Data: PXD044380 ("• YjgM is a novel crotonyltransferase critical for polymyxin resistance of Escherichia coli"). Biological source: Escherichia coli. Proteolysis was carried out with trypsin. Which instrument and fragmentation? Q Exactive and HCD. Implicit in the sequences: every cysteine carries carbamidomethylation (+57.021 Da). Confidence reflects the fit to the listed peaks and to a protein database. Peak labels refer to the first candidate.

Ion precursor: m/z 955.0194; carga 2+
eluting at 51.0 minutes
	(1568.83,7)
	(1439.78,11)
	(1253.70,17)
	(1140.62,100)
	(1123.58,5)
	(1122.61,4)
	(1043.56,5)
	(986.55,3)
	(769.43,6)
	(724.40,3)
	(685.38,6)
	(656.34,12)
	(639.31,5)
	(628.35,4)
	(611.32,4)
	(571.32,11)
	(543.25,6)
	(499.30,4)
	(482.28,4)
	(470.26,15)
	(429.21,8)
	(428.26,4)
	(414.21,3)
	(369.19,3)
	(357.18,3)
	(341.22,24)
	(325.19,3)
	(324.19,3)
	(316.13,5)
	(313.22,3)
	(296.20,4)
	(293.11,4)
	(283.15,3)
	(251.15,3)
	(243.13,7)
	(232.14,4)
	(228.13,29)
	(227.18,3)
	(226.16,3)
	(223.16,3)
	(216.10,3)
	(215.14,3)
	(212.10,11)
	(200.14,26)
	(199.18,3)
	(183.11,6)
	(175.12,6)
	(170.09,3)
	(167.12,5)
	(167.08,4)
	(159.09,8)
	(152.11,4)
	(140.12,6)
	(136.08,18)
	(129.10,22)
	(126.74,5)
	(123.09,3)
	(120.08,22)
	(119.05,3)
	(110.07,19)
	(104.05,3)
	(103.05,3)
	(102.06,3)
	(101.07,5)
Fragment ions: E immonium = 102.06, W immonium = 159.09, y1 = 175.12, internal LI-CO = 199.18, a2 = 200.14, internal TI = 215.14, internal LI = 227.18, b2 = 228.13, internal IE = 243.13, a3 = 313.22, internal EW = 316.13, b3-NH3 = 324.19, internal AGK[+68.0262] = 325.19, b3 = 341.22, y3 = 428.26, internal IEW = 429.21, b4 = 470.26, y4-NH3 = 482.28, y4 = 499.30, b5-NH3 = 639.31, b5 = 656.34, y5 = 685.38, b6 = 769.43, y8 = 986.55, y9 = 1043.56, y10-H2O = 1122.61, y10-NH3 = 1123.58, y10 = 1140.62, y11 = 1253.70, y12 = 1439.78, y13 = 1568.83
First choice: NLIEWLPGSTIWAGK[+68.0262]R (firm, 99%)
PTMs: crotonylation on K15; Molecular formula: C90H137N23O23; Precursor error: -0.8 ppm; From protein: Maltoporin (lamB, Q8X5W7); Organism: Escherichia coli; Observed mass: 1908.024 Da